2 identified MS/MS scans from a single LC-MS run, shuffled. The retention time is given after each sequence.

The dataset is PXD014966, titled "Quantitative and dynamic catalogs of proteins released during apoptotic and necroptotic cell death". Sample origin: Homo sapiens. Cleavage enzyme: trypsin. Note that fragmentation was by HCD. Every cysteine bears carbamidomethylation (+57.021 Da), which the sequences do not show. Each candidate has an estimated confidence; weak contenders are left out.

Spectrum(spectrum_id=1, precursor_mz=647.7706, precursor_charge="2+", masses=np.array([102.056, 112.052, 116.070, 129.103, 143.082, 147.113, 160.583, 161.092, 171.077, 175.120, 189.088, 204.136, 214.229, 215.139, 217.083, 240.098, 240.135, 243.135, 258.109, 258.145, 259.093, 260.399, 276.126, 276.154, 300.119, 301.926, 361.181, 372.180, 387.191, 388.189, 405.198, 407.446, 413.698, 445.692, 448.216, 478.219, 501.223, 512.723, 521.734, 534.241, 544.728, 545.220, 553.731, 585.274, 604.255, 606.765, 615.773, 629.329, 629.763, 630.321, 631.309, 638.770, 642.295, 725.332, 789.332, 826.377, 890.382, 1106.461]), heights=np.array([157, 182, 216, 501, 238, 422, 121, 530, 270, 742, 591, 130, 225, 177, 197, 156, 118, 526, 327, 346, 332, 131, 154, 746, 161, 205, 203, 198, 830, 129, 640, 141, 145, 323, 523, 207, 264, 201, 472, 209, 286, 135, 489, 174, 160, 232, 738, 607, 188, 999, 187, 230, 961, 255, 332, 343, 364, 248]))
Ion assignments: 102.06 is E immonium | 161.09 is a(2) | 171.08 is b(2)-H2O | 175.12 is y(1) | 189.09 is b(2) | 258.11 is b(3)-H2O | 361.18 is y(3) | 445.69 is y(8)^2+ | 448.22 is y(4) | 521.73 is y(10)-CH4SO^2+ | 544.73 is y(10)-H2O^2+ | 545.22 is y(10)-NH3^2+ | 553.73 is y(10)^2+ | 585.27 is y(5) | 604.26 is y(11)^2+ | 615.77 is parent-CH4SO^2+ | 638.77 is parent-H2O^2+ | 642.30 is y(6) | 725.33 is y(7)-CH4SO | 789.33 is y(7) | 826.38 is y(8)-CH4SO | 890.38 is y(8) | 1106.46 is y(10)
Call: STSETM(+15.99)GHSADR - 99%
Recorded at 7.2 min

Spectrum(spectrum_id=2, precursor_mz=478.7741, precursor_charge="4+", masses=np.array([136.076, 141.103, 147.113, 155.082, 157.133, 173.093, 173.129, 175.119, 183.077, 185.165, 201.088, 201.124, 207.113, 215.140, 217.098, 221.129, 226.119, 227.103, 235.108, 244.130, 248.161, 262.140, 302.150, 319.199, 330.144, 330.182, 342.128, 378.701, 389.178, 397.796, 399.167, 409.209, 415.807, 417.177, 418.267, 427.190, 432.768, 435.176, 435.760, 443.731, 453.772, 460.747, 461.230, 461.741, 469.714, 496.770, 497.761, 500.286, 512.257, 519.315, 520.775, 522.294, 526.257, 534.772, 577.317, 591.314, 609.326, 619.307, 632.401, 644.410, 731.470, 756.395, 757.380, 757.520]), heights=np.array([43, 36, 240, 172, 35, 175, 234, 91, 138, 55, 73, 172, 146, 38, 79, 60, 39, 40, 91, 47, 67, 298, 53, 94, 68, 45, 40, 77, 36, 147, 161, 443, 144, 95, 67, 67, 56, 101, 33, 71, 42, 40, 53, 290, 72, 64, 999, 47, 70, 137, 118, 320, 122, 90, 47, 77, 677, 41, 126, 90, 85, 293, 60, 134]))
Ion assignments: 147.11 is y(1) | 201.12 is y(4)-NH3^2+ | 248.16 is y(2) | 319.20 is y(3) | 418.27 is y(4) | 469.71 is b(9)-NH3^2+ | 500.29 is b(5) | 519.32 is y(5) | 526.26 is b(10)-NH3^2+ | 534.77 is b(10)^2+ | 591.31 is b(11)^2+ | 632.40 is y(6) | 731.47 is y(7)
Call: KGDAKPEDNLLVLTVATK - 98%
Recorded at 64.7 min